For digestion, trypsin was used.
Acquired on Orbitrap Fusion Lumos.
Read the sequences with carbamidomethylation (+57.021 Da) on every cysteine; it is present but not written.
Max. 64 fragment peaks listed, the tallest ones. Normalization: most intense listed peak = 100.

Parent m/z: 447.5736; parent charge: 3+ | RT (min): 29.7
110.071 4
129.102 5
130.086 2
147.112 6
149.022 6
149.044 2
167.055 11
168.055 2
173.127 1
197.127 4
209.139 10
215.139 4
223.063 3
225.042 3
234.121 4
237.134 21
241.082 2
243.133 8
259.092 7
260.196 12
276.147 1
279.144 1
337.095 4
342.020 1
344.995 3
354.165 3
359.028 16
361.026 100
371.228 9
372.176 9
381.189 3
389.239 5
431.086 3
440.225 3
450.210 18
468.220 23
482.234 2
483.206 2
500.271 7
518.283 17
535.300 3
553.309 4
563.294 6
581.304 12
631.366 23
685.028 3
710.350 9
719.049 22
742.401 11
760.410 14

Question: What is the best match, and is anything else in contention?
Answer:
  HVSGSLELEELK - 99%

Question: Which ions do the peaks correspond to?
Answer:
mz,ion
110.07,H immonium
129.10,y_1-H2O
130.09,y_1-NH3
147.11,y_1
209.14,a_2
215.14,internal LE-CO
237.13,b_2
241.08,internal EE-H2O
243.13,internal LE
259.09,internal EE
260.20,y_2
354.17,internal ELE-H2O
371.23,y_3-H2O
372.18,internal ELE
381.19,b_4
389.24,y_3
440.23,a_5
450.21,b_5-H2O
468.22,b_5
500.27,y_4-H2O
518.28,y_4
553.31,a_6
563.29,b_6-H2O
581.30,b_6
631.37,y_5
710.35,b_7
742.40,y_6-H2O
760.41,y_6

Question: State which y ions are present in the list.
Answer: y1, y2, y3, y4, y5 and y6.